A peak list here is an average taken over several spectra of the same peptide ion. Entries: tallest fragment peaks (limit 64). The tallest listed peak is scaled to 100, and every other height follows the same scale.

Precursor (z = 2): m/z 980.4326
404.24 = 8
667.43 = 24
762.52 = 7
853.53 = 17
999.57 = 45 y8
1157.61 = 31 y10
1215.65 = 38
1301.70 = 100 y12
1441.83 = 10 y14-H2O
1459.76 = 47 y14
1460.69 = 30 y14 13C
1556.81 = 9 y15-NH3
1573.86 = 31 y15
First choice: GSNQNGTSGGTFWTEGGFR (90%)
Modifications: none; Monoisotopic mass: 1958.8507 Da; Residues the ladder does not order: G1-Q4, G6-T7, S8-G9, G10-T11, F12-R19

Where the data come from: The sample was prepared from Zea mays. Fragmentation used: HCD. The fragment scans are low resolution (about ±0.5 m/z).